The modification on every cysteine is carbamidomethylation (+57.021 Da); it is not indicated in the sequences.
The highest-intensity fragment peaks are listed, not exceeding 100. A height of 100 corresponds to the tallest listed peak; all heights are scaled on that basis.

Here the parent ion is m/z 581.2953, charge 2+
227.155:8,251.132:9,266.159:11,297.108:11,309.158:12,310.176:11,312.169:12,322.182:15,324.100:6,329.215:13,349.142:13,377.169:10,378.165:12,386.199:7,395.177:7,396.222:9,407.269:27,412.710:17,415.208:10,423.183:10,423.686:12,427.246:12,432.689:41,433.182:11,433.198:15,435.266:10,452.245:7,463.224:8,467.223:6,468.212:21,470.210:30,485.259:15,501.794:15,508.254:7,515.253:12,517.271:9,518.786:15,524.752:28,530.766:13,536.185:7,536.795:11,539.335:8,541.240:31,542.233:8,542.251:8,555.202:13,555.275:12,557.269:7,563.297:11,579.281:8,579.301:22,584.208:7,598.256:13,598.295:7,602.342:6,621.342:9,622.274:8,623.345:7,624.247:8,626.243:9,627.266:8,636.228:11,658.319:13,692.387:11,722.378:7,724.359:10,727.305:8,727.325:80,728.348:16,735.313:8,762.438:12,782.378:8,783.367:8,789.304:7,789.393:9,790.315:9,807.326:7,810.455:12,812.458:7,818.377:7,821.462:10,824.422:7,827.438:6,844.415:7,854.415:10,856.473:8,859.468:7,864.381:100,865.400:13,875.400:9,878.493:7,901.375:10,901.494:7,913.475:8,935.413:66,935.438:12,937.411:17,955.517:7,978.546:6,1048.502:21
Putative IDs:
  ILAHWACYK, 99%
Theoretical neutral mass: 1160.5801 Da
Precursor error: -3.5 ppm
Matched intensity: 35%
Cleavages seen: 8 of 8
Protein match: Vacuolar protein sorting-associated protein 16 homolog (VPS16, Q9H269)
Taxon: Homo sapiens
Neutral mass: 1160.576 Da
Assignments: y2 310.176 | y3 470.210 | y4 541.240 | y5 727.325 | y6 864.381 | y6++ 432.689 | y7 935.413 | y7++ 468.212 | y8 1048.502 | y8++ 524.752 | b4 435.266 | b5 621.342 | b6 692.387 | b8++ 508.254

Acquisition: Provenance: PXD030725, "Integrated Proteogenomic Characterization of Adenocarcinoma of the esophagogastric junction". The sample was sourced from Homo sapiens. Conditions of this sample: material: esophagogastric junction tissue. Peptides were produced with trypsin as the protease. What were the spectra measured on? autoflex.